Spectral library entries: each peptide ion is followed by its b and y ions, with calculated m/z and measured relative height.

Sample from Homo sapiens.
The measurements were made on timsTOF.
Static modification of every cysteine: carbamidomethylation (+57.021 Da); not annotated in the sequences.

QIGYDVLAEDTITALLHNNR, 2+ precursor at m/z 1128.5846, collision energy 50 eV
540.264 | 0.920 y4
577.262 | 0.628 b5
653.348 | 0.938 y5
676.330 | 1.000 b6
766.432 | 0.903 y6
837.469 | 0.230 y7
938.517 | 0.434 y8
1104.521 | 0.903 b10
1679.907 | 0.407 y15

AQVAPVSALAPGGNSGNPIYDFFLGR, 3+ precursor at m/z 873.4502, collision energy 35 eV
232.140 | 0.706 y2
299.171 | 0.419 b3
345.224 | 0.542 y3
370.208 | 0.550 b4
467.261 | 0.481 b5
492.293 | 0.612 y4
564.298 | 0.729 y9++
566.330 | 1.000 b6
621.319 | 0.992 y10++
639.361 | 0.434 y5
653.362 | 0.473 b7
724.399 | 0.582 b8
754.388 | 0.450 y6
807.389 | 0.775 y15++
837.483 | 0.349 b9
855.915 | 0.713 y16++
891.434 | 0.450 y17++
908.520 | 0.473 b10
917.452 | 0.504 y7
947.976 | 0.542 y18++
1005.573 | 0.566 b11
1027.010 | 0.760 y20++
1030.536 | 0.380 y8
1119.616 | 0.310 b13
1125.071 | 0.512 y22++
1127.588 | 0.481 y9
1241.631 | 0.465 y10
1491.755 | 0.450 b17

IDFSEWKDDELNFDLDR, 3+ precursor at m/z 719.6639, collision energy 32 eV
376.187 | 0.512 b3
403.230 | 0.569 y3
446.730 | 0.641 y7++
518.257 | 0.349 y4
592.261 | 0.182 b5
633.270 | 0.641 b10++
665.325 | 0.679 y5
689.812 | 0.344 b11++
690.326 | 0.426 y11++
746.833 | 0.244 b12++
779.368 | 0.364 y6
783.365 | 0.239 y12++
847.886 | 0.875 y13++
891.402 | 0.545 y14++
892.452 | 0.287 y7
964.937 | 1.000 y15++
1021.495 | 0.144 y8
1022.450 | 0.397 y16++
1136.522 | 0.177 y9
1251.549 | 0.177 y10
1265.532 | 0.297 b10
1378.616 | 0.234 b11

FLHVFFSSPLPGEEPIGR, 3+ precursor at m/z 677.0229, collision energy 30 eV
396.216 | 0.540 b6++
398.219 | 0.261 b3
427.722 | 1.000 y8++
442.277 | 0.165 y4
483.248 | 0.795 b8++
497.287 | 0.347 b4
531.774 | 0.653 b9++
532.790 | 0.898 y10++
571.320 | 0.676 y5
588.316 | 0.551 b10++
644.355 | 0.369 b5
665.353 | 0.284 b12++
700.362 | 0.261 y6
729.874 | 0.710 b13++
757.384 | 0.170 y7
766.891 | 0.222 y14++
791.424 | 0.676 b6
854.437 | 0.898 y8
878.456 | 0.460 b7
884.954 | 0.341 y16++
941.497 | 0.619 y17++
965.488 | 0.511 b8
967.521 | 0.176 y9
1062.541 | 0.261 b9
1064.573 | 0.364 y10
1175.625 | 0.523 b10

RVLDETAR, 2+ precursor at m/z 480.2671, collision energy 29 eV
347.204 | 0.599 y3
369.261 | 0.445 b3
476.246 | 1.000 y4
484.288 | 0.705 b4
591.273 | 0.247 y5
613.330 | 0.797 b5
704.357 | 0.507 y6
714.378 | 0.291 b6
785.415 | 0.278 b7
803.426 | 0.564 y7